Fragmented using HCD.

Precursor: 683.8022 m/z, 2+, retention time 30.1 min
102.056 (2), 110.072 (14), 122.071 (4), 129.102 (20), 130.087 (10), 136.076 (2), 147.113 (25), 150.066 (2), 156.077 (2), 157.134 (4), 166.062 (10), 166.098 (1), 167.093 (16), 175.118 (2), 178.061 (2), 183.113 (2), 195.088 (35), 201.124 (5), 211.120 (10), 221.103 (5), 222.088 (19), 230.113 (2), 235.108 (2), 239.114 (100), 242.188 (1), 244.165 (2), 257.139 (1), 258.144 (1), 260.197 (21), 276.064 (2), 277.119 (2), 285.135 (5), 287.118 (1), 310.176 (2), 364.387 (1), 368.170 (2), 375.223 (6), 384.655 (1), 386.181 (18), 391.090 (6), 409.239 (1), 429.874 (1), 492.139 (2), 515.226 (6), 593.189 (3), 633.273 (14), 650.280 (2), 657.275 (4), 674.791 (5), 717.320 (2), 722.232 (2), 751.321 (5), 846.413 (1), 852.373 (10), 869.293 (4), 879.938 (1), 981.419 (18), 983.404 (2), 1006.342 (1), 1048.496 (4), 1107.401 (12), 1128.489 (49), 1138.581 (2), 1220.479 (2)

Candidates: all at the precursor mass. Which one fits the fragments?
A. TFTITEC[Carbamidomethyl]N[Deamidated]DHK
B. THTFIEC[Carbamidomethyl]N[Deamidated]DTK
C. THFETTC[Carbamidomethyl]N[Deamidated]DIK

Candidate C.

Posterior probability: 0.99
Labelled peaks: y1 (147.113) | y2 (260.197) | y3 (375.223) | y5 (650.280) | y6 (751.321) | y7 (852.373) | y8 (981.419) | y9 (1128.489) | y10++ (633.273) | b2 (239.114) | b3 (386.181) | b4 (515.226) | b6 (717.320) | b9 (1107.401) | b10 (1220.479) | y1-H2O (129.102) | y1-NH3 (130.087) | y2-H2O (242.188) | b2-H2O (221.103) | b3-H2O (368.170) | a2 (211.120) | precursor-H2O++ (674.791) | internal HF-CO (257.139) | internal C[Carbamidomethyl]N[Deamidated] (276.064) | internal FE (277.119) | internal HF (285.135) | internal C[Carbamidomethyl]N[Deamidated]D (391.090) | internal TC[Carbamidomethyl]N[Deamidated]D (492.139) | Imm-E (102.056) | Imm-H (110.072)